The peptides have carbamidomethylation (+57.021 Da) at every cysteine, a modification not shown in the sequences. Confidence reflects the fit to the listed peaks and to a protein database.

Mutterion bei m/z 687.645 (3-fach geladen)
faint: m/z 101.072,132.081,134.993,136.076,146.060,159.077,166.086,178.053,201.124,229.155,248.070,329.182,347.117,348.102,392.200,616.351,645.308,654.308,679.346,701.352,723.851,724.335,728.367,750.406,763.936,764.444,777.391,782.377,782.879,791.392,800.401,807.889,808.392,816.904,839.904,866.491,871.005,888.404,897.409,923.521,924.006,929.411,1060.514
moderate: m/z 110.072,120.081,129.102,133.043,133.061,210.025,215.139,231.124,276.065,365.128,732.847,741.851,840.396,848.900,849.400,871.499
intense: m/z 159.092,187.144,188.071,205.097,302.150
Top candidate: QSGRKGADIM[Oxidation]YTGTVDCW [90%]
Modified residues: oxidation on M10
Elemental formula: C86H133N25O30S2
Calculated monoisotopic mass: 2059.9092 Da
Backbone bonds with an ion: 6 of 17
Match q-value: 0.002
Precursor neutral mass: 2059.913 Da
Specificity: one end was not made by the enzyme
Residues the ladder does not order: Q1-D8, I9-M10, Y11-T14
Annotated peaks:
  205.097 y1
  159.092 Imm-W
  365.128 y2
  133.043 Imm-C(cam)
  732.847 b14-18(2+)
  849.400 b16(2+) iso1
  840.396 b16-17(2+)
  848.900 b16(2+)
  741.851 b14(2+)
  839.904 b16-18(2+)
  800.401 b8
  347.117 y2-18
  136.076 Imm-Y
  782.879 b15-17(2+)
  101.072 a1
  791.392 b15(2+)
  1060.514 b10
  654.308 b12-17(2+)

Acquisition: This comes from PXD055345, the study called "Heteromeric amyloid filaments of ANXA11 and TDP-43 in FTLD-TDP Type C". Organism of origin: Homo sapiens. Conditions of this sample: material: prefrontal cortex, sarkosyl-insoluble filament extract; clinical group: FTLD-TDP type C; extract: sarkosyl-insoluble, chymotrypsin digest; fraction: 3. The peptides result from digestion with chymotrypsin. These are HCD spectra acquired on Q Exactive Plus.